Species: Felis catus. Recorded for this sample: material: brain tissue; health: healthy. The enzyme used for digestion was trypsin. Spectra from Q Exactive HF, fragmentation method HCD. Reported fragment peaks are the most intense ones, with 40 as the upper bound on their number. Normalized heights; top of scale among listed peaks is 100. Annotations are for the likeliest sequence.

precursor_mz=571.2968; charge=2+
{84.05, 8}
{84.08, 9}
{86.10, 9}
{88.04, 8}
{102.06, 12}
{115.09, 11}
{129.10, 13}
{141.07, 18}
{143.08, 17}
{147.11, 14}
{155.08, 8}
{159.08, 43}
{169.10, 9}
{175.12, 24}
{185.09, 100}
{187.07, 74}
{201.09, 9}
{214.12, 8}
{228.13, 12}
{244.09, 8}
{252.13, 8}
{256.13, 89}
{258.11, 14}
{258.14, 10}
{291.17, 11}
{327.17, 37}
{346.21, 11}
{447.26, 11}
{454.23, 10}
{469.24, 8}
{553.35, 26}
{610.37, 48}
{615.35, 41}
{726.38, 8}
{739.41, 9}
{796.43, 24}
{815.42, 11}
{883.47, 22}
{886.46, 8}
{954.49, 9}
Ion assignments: 147.11 is y(1) | 346.21 is y(3) | 447.26 is y(4) | 615.35 is y(6) | 815.42 is y(8) | 886.46 is y(9) | 185.09 is b(2) | 256.13 is b(3) | 327.17 is b(4) | 129.10 is y(1)-18 | 258.14 is y(2)-17 | 726.38 is y(7)-18 | 228.13 is a(3) | 115.09 is int(AA-28) | 143.08 is int(AA) | 169.10 is int(PA) | 201.09 is int(AE) | 214.12 is int(AAA) | 469.24 is int(PATAQ) | 84.05 is immonium E-18 | 84.08 is immonium K-17 | 102.06 is immonium E
Likeliest peptide: [+42.0106]-AAAAAEPATAQK
Confidence: 99%
Other candidates: none
Mods: acetylation on the N-terminus | Elemental formula: C48H80N14O18 | Theoretical neutral mass: 1140.5775 Da | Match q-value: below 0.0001 | Protein: SGT1 homolog, MIS12 kinetochore complex assembly cochaperone (SUGT1, A0ABI7YR46) | Species: Felis catus | Neutral mass: 1140.579 Da
Likely co-fragmented peptide: GEASGEGPPLAR (2+, m/z 570.78): 175.12 is y(1) | 187.07 is b(2) | 258.11 is b(3) | 553.35 is y(5) | 610.37 is y(6) | 739.41 is y(7) | 796.43 is y(8) | 883.47 is y(9)